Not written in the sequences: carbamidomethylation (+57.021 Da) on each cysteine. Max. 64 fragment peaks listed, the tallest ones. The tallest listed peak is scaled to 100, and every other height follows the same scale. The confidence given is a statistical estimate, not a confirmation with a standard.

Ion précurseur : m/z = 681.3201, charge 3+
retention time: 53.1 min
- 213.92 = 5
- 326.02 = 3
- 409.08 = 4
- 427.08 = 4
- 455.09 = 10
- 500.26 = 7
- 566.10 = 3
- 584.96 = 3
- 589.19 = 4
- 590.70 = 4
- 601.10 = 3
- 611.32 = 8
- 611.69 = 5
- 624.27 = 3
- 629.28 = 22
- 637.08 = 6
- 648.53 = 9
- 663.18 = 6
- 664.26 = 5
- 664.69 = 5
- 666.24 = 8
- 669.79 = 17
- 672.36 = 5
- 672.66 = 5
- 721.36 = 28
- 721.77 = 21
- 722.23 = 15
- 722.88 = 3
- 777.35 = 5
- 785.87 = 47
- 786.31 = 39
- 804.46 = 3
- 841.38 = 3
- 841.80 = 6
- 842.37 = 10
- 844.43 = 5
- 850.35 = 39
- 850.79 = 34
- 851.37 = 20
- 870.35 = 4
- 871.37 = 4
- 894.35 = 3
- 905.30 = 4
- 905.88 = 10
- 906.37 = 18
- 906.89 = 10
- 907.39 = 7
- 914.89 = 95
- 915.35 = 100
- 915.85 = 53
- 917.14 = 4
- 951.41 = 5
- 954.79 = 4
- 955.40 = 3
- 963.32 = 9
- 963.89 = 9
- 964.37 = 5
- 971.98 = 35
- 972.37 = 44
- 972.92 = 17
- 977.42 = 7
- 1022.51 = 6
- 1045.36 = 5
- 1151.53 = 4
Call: VNEEEGYTLYSSHTVWK, 0.90
PTMs: none
Chemical formula: C92H132N22O31
Calculated monoisotopic mass: 2040.9429 Da
Matched intensity: 35%
Backbone bonds with an ion: 7 of 16
Observed mass: 2040.938 Da
Annotated peaks: y15++ (915.35), y13++ (785.87), y16++ (972.37), y14++ (850.35), y12++ (721.36), b4-NH3 (455.09), y15-H2O++ (905.88), y16+++ (648.53), y16-H2O++ or y16-NH3++ (963.32), y10++ (611.32), y7 (844.43), b5 (601.10)

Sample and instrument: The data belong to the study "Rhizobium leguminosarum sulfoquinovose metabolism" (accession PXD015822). The sample analysed here came from Rhizobium cf. leguminosarum. Conditions of this sample: material: whole cell lysate; treatment: sulfoquinovose. Digestion of the proteins employed trypsin. Instrument = LTQ Orbitrap Elite; fragmentation = CID. Fragments were measured at unit resolution, so match them within 0.5 m/z.